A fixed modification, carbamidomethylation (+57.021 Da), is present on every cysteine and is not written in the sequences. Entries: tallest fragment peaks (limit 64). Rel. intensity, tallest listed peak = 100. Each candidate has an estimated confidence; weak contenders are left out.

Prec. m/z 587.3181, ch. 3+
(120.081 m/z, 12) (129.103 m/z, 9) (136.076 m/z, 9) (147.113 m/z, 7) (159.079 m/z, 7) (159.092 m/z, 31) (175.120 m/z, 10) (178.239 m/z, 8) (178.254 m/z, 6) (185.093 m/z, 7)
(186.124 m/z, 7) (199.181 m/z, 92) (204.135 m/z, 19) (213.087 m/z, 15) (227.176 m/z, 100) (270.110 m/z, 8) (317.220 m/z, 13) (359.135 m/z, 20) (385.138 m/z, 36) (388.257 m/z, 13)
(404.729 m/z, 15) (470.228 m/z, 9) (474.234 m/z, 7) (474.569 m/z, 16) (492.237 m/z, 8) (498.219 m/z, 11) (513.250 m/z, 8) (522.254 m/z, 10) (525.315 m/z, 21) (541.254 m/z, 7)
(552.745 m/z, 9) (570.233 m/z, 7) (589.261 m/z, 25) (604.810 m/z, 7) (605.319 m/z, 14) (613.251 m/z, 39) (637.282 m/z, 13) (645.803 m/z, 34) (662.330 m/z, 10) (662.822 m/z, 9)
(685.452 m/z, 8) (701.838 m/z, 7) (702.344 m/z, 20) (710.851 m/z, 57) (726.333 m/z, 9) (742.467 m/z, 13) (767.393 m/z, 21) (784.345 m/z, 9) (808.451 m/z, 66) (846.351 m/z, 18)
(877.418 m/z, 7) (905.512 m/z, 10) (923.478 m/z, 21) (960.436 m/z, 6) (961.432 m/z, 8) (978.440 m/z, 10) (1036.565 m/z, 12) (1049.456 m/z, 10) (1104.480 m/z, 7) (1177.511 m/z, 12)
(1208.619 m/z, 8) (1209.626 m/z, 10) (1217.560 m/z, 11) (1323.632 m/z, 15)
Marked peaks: b2 at 227.176, a2 at 199.181, y7 at 808.451, y13++ at 710.851, internal PN[Deamidated]GDID at 613.251, internal PN[Deamidated]GD at 385.138, immonium W at 159.092, y14++ at 767.393, y5 at 525.315, y8 at 923.478, y13-NH3++ at 702.344, y2 at 204.135, y12 at 1323.632, internal PN[Deamidated] at 213.087, y7++ at 404.729, internal PWHAL at 605.319, y4 at 388.257, y3 at 317.220, y9 at 1036.565, internal PN[Deamidated]GDI at 498.219, y12++ at 662.330, y11 13C at 1209.626, y1-H2O at 129.103, y11 at 1208.619, internal PWHA at 492.237, internal PN[Deamidated]G at 270.110, y2-H2O at 186.124, internal PN[Deamidated]-CO at 185.093, y13+++ at 474.234, y1 at 147.113, y11++ at 604.810, y13-H2O++ at 701.838
Best candidate: ILLPN[Deamidated]GDIDPWHALGK
P(correct): 99%
Next best: nothing close
Modifications: deamidation on N5; Chemical formula: C82H126N20O23; Matched intensity: 67%; Bond coverage: 12 of 15; Protein: Putative serine protease K12H4.7 (K12H4.7, P34528); Residues: 444-459; Protein's organism: Caenorhabditis elegans; Precursor neutral mass: 1758.932 Da; Order not fixed by the main ion series: G6-D7, P10-W11

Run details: The sample was sourced from Caenorhabditis elegans. Experimental condition: material: whole body; genotype: wild type; treatment: Escherichia coli OP50 (control); time: 12 h post L4 (young adult); medium: peptone-free medium plates. The enzyme used for digestion was trypsin. Instrument: Orbitrap Fusion Lumos; fragmentation: HCD.